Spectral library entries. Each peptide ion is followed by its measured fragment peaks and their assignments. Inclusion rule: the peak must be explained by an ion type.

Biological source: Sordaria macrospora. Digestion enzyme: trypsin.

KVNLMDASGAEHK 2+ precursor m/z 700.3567
mz 110.069 abund 946 <imm H>; mz 129.102 abund 1000 <y_1-H2O>;
mz 130.086 abund 98 <y_1-NH3>; mz 147.113 abund 174 <y_1>;
mz 266.163 abund 135 <y_2-H2O>; mz 284.171 abund 211 <y_2>;
mz 814.372 abund 339 <y_8>; mz 945.411 abund 330 <y_9>;
mz 1058.484 abund 104 <y_10>; mz 1172.532 abund 370 <y_11>;
mz 1271.600 abund 118 <y_12>
Probability correct: 0.99

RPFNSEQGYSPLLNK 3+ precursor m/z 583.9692
mz 129.102 abund 177 <y_1-H2O>; mz 136.076 abund 611 <imm Y>;
mz 147.113 abund 96 <y_1>; mz 183.150 abund 74 <int PL-CO>;
mz 211.145 abund 143 <int PL>; mz 254.161 abund 157 <b_2>;
mz 261.156 abund 405 <y_2>; mz 298.176 abund 85 <int SPL>;
mz 324.226 abund 40 <int PLL>; mz 366.179 abund 48 <b_6^2>;
mz 374.240 abund 303 <y_3>; mz 401.230 abund 170 <b_3>;
mz 438.269 abund 78 <int PLLN>; mz 515.272 abund 348 <b_4>;
mz 567.343 abund 43 <y_5-NH3>; mz 574.308 abund 135 <a_5>;
mz 602.303 abund 565 <b_5>; mz 671.409 abund 579 <y_6>;
mz 703.350 abund 350 <a_6>; mz 713.332 abund 72 <b_6-H2O>;
mz 731.348 abund 1000 <b_6>; mz 834.465 abund 179 <y_7>;
mz 859.401 abund 140 <b_7>; mz 888.427 abund 76 <a_8>;
mz 891.489 abund 522 <y_8>; mz 899.408 abund 53 <b_8-NH3>;
mz 916.423 abund 457 <b_8>; mz 1002.519 abund 103 <y_9-NH3>;
mz 1003.522 abund 110 <y_9-NH3 13C>; mz 1149.507 abund 42 <b_10-NH3>
Probability correct: 0.99

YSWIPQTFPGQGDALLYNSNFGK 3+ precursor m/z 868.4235
mz 204.134 abund 122 <y_2>; mz 226.118 abund 243 <int PQ>;
mz 283.140 abund 153 <int PGQ>; mz 309.154 abund 194 <int PQT-H2O>;
mz 327.165 abund 243 <int PQT>; mz 351.203 abund 160 <y_3>;
mz 419.171 abund 850 <b_3-H2O>; mz 437.181 abund 503 <b_3>;
mz 455.189 abund 220 <int PGQGD>; mz 465.247 abund 107 <y_4>;
mz 474.235 abund 167 <int PQTF>; mz 522.274 abund 215 <a_4>;
mz 526.225 abund 86 <int PGQGDA>; mz 550.268 abund 155 <b_4>;
mz 552.279 abund 220 <y_5>; mz 666.322 abund 408 <y_6>;
mz 829.382 abund 1000 <y_7>; mz 942.471 abund 734 <y_8>;
mz 1055.559 abund 280 <y_9>; mz 1126.589 abund 141 <y_10>;
mz 1298.632 abund 117 <y_12>; mz 1563.720 abund 97 <y_15-NH3>;
mz 1580.756 abund 455 <y_15>
Probability correct: 0.99